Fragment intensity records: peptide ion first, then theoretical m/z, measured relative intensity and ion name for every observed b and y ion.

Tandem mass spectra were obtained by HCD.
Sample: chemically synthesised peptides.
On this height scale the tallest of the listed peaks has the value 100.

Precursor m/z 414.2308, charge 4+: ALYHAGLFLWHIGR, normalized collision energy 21
185.128 8 b2
232.140 3 y2
241.645 5 y4(2+)
334.685 5 y5(2+)
345.224 5 y3
391.227 4 y6(2+)
436.244 20 y11(3+)
437.235 1 b8(2+)
464.761 7 y7(2+)
482.283 10 y4
485.251 2 b4
490.598 100 y12(3+)
521.303 1 y8(2+)
528.293 35 y13(3+)
549.814 7 y9(2+)
585.333 21 y10(2+)
613.309 2 b6
653.862 4 y11(2+)
668.363 6 y5
781.447 2 y6

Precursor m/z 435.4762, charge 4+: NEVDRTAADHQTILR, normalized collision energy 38
175.119 77 y1
244.093 6 b2
288.203 31 y2
384.230 28 y6(2+)
401.287 23 y3
441.743 8 y7(2+)
466.248 14 y12(3+)
477.262 12 y8(2+)
499.271 5 y13(3+)
502.335 100 y4
512.780 8 y9(2+)
542.285 3 y14(3+)
563.304 2 y10(2+)
630.393 77 y5
641.355 2 y11(2+)
726.347 2 b13(2+)
767.452 6 y6
882.479 3 y7
953.516 2 y8
972.438 2 b9

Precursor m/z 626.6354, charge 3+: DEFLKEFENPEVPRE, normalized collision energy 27
148.060 10 y1
245.077 34 b2
250.645 2 y4(2+)
363.693 100 y6(2+)
392.145 16 b3
401.214 33 y3
420.714 9 y7(2+)
500.283 31 y4
505.229 5 b4
519.743 3 b8(2+)
576.764 2 b9(2+)
629.325 21 y5
633.324 2 b5
687.338 10 y11(2+)
726.378 62 y6
743.880 10 y12(2+)
762.367 9 b6
840.421 8 y7
865.923 2 b14(2+)
909.435 10 b7
1038.478 16 b8
1152.521 13 b9

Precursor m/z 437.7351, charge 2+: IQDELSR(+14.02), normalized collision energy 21
189.135 1 y1
242.150 40 b2
276.167 6 y2
357.177 4 b3
381.193 21 y6(2+)
389.251 6 y3
486.219 2 b4
518.293 8 y4
633.320 100 y5
761.379 22 y6

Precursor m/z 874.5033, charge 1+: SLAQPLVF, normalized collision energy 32
166.086 4 y1
201.123 78 b2
265.155 56 y2
272.160 39 b3
378.239 4 y3
400.219 29 b4
475.292 100 y4
497.272 13 b5
603.350 4 y5
610.356 16 b6
709.424 14 b7

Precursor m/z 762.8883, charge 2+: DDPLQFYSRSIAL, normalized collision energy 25
132.102 24 y1
203.139 56 y2
328.114 43 b3
441.198 23 b4
559.356 12 y5
561.764 36 b9(2+)
569.257 30 b5
605.280 26 b10(2+)
646.388 29 y6
647.861 100 y11(2+)
661.822 14 b11(2+)
697.341 33 b12(2+)
716.325 28 b6
809.452 55 y7
879.388 16 b7
956.520 90 y8
1084.579 54 y9
1122.521 11 b9
1197.663 13 y10
1209.553 28 b10
1322.638 41 b11

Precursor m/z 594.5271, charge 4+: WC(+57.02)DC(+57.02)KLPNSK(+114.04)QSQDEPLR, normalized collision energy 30
175.119 17 y1
193.132 9 y3(2+)
347.117 12 b2
375.639 4 b5(2+)
385.256 81 y3
422.712 3 y7(2+)
468.545 5 b10(3+)
504.918 4 y12(3+)
514.298 47 y4
542.613 4 y13(3+)
607.810 11 y9(2+)
629.325 96 y5
638.655 5 y15(3+)
651.326 15 y10(2+)
676.997 7 y16(3+)
708.347 6 y11(2+)
730.341 28 y17(3+)
750.270 9 b5
756.874 100 y12(2+)
757.384 91 y6
813.416 9 y13(2+)
844.416 49 y7
863.354 11 b6
972.474 25 y8

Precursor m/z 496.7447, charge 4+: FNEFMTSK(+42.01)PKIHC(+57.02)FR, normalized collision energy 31
175.119 6 y1
262.119 21 b2
310.142 4 y4(2+)
319.841 1 y7(3+)
322.187 2 y2
366.684 2 y5(2+)
376.543 2 y8(3+)
391.161 17 b3
405.554 4 y9(3+)
430.732 4 y6(2+)
439.236 15 y10(3+)
479.258 72 y7(2+)
482.218 13 y3
482.916 9 y11(3+)
538.230 4 b4
564.311 26 y8(2+)
607.827 50 y9(2+)
619.277 24 y4
658.351 100 y10(2+)
723.871 58 y11(2+)
732.361 18 y5
797.405 23 y12(2+)
860.456 5 y6
861.926 1 y13(2+)
957.509 46 y7
1214.646 1 y9

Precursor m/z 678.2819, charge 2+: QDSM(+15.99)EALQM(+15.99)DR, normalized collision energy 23
175.119 10 y1
244.093 24 b2
290.146 19 y2
331.125 5 b3
437.181 48 y3
478.160 5 b4
513.223 10 y8(2+)
556.739 24 y9(2+)
565.240 100 y4
607.203 10 b5
749.361 57 y6
791.324 10 b7
878.404 38 y7
1025.439 10 y8
1112.471 29 y9
1227.498 5 y10

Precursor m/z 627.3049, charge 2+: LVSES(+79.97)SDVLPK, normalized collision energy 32
147.113 27 y1
213.160 48 b2
244.166 100 y2
300.192 7 b3
357.250 32 y3
456.318 16 y4
521.229 8 y9(2+)
658.377 12 y6
798.292 8 b7
825.375 17 y7
1041.450 48 y9

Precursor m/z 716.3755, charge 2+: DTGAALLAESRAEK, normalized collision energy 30
147.113 11 y1
217.082 9 b2
274.103 21 b3
276.155 4 y2
345.140 34 b4
347.193 5 y3
416.178 57 b5
452.248 5 y8(2+)
503.294 4 y4
508.790 8 y9(2+)
529.262 41 b6
544.309 17 y10(2+)
579.828 10 y11(2+)
590.326 26 y5
608.338 27 y12(2+)
642.346 16 b7
658.862 26 y13(2+)
713.383 6 b8
719.368 34 y6
790.405 99 y7
842.425 1 b9
903.489 100 y8
1016.573 60 y9
1085.559 3 b11
1087.611 43 y10
1156.596 4 b12
1158.648 3 y11
1215.669 9 y12
1285.638 12 b13

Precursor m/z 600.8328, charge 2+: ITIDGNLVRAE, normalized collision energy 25
148.060 5 y1
215.139 100 b2
219.098 9 y2
328.223 2 b3
375.199 37 y3
443.250 13 b4
474.267 31 y4
491.788 7 b9(2+)
493.767 29 y9(2+)
500.271 1 b5
527.306 3 b10(2+)
544.291 12 y10(2+)
587.351 14 y5
614.314 3 b6
701.394 8 y6
727.398 3 b7
758.416 30 y7
873.442 53 y8
982.568 2 b9
986.527 47 y9
1087.574 16 y10

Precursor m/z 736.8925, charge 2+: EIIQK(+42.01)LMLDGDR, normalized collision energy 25
175.119 7 y1
243.134 45 b2
347.167 27 y3
356.218 11 b3
462.194 45 y4
484.277 10 b4
495.258 4 y8(2+)
559.287 58 y9(2+)
575.278 54 y5
615.829 100 y10(2+)
654.382 30 b5
672.371 4 y11(2+)
706.319 94 y6
767.466 20 b6
819.403 93 y7
898.507 15 b7
989.508 75 y8
1011.591 10 b8
1117.567 62 y9
1126.618 4 b9
1230.651 43 y10
1298.666 2 b11